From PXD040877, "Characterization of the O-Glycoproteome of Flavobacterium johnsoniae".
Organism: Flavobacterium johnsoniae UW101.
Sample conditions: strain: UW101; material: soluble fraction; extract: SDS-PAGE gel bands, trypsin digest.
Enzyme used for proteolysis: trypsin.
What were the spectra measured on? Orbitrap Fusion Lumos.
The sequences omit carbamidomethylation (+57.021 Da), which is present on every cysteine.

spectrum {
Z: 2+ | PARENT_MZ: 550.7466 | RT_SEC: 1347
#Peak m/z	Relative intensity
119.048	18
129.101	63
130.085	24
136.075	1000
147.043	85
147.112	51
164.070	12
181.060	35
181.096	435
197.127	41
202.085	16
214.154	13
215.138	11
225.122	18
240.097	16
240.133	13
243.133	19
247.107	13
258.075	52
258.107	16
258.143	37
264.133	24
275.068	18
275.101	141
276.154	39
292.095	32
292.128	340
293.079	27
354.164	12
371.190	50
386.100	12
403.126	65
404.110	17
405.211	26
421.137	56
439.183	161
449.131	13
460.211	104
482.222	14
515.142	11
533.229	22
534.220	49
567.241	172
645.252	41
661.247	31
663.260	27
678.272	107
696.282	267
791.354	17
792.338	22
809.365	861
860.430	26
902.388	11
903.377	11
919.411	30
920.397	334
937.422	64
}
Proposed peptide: YQLEQM[+31.9898]EK 0.90
Elemental formula: C46H73N11O18S
Monoisotopic mass: 1099.4856 Da
Bonds covered: 7 of 7
From protein: Short-chain dehydrogenase/reductase SDR (Fjoh_0075, A5FNW1)
Location: 125-132
Peak identities: 129.101 = y1-H2O, 130.085 = y1-NH3, 136.075 = imm(Y), 147.112 = y1, 215.138 = int LE-CO, 225.122 = int LE-H2O, 240.097 = int EQ-H2O, 243.133 = int LE, 258.107 = int EQ, 258.143 = y2-H2O, 264.133 = a2, 275.068 = int M[+31.9898]E-H2O, 275.101 = b2-NH3, 276.154 = y2, 292.095 = int QM[+31.9898], 292.128 = b2, 293.079 = int M[+31.9898]E, 371.190 = int QLE, 403.126 = int EQM[+31.9898]-H2O, 405.211 = b3, 421.137 = int EQM[+31.9898], 439.183 = y3, 460.211 = y7-H2O++, 534.220 = int LEQM[+31.9898], 567.241 = y4, 678.272 = y5-H2O, 696.282 = y5, 791.354 = y6-H2O, 792.338 = y6-NH3, 809.365 = y6, 919.411 = y7-H2O, 920.397 = y7-NH3, 937.422 = y7